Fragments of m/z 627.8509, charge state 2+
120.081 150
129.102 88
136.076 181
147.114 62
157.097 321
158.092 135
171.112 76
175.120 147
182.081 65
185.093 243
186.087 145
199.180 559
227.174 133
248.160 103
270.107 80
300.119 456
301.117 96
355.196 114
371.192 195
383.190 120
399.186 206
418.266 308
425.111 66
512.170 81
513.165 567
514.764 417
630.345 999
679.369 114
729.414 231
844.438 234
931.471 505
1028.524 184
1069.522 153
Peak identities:
y(1)-H2O	129.102
y(1)	147.114
int(PS-CO)	157.097
int(GL)	171.112
int(PS)	185.093
a(2)	199.180
b(2)	227.174
y(2)	248.160
int(PDG)	270.107
int(PSD)	300.119
int(PDGL)	383.190
int(PSDV)	399.186
y(4)	418.266
y(10)²⁺	514.764
y(6)	630.345
y(7)	729.414
y(8)	844.438
y(9)	931.471
y(10)	1028.524
Match: LLPSDVPDGLTK
Confidence: high, 99%
Molecular formula: C56H95N13O19 | Explained intensity: 71% | Cleavages seen: 8 of 11 | From protein: 6-phosphofructokinase (PTSG_05032, F2U9B3) | Precursor neutral mass: 1253.687 Da | Residues the ladder does not order: P7-D8, G9-L10

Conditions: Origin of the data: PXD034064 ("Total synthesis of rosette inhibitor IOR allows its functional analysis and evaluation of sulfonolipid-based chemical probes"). Proteolysis was carried out with trypsin.